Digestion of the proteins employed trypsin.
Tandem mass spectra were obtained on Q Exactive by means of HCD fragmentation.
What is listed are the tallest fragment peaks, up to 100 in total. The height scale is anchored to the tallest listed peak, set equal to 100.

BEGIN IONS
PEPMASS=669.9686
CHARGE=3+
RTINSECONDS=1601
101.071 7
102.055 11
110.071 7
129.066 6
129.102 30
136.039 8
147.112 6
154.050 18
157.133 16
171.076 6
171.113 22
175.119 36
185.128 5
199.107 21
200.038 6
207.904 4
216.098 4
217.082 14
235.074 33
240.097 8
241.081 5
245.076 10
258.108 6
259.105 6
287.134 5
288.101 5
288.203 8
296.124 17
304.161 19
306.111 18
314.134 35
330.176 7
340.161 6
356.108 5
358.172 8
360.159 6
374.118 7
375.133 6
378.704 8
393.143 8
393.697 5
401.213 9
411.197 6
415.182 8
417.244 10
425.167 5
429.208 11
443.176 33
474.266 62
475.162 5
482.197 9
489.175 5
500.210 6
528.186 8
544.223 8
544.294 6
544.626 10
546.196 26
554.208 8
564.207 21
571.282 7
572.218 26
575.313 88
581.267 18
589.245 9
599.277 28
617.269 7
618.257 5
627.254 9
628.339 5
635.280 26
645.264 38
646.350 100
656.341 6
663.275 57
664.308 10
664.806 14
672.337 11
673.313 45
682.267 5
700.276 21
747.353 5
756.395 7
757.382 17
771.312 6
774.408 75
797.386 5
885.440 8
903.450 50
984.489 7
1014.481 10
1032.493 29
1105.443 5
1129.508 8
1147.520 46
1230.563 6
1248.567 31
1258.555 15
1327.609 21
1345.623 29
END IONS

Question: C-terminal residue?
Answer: Arginine, written R.

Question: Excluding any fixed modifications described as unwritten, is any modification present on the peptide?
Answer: Yes, as follows: oxidation on M2.

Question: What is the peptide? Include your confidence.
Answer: {"SM[Oxidation]ASGGGVPTDEEQATGLER": "99%"}

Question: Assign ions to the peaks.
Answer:
175.119: y1
304.161: y2
417.244: y3
474.266: y4
575.313: y5
646.350: y6
774.408: y7
903.450: y8
1032.493: y9
1147.520: y10
1248.567: y11
1345.623: y12
673.313: y12++
235.074: b2
306.111: b3
393.143: b4
564.207: b7
663.275: b8
1105.443: b12
287.134: y2-NH3
628.339: y6-H2O
756.395: y7-H2O
757.382: y7-NH3
378.704: y7-H2O++
885.440: y8-H2O
1014.481: y9-H2O
1129.508: y10-H2O
1230.563: y11-H2O
1327.609: y12-H2O
664.308: y12-H2O++
664.806: y12-NH3++
171.076: b2-CH4SO
288.101: b3-H2O
375.133: b4-H2O
489.175: b6-H2O
500.210: b7-CH4SO
546.196: b7-H2O
599.277: b8-CH4SO
645.264: b8-H2O
635.280: a8
171.113: internal-GL
199.107: internal-PT
216.098: internal-ASG
217.082: internal-TD
240.097: internal-EQ-H2O
245.076: internal-DE
258.108: internal-EQ
259.105: internal-SGGG
296.124: internal-PTD-H2O
314.134: internal-PTD
356.108: internal-DEE-H2O
358.172: internal-QATG
374.118: internal-DEE
443.176: internal-PTDE
475.162: internal-TDEE
572.218: internal-PTDEE
700.276: internal-PTDEEQ
101.071: Q immonium
102.055: E immonium

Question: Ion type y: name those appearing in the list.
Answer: y1, y2, y3, y4, y5, y6, y7, y8, y9, y10, y11 and y12.

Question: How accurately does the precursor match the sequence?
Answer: The deviation from the calculated m/z of 669.9690 is -0.6 ppm.

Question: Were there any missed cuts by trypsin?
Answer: No.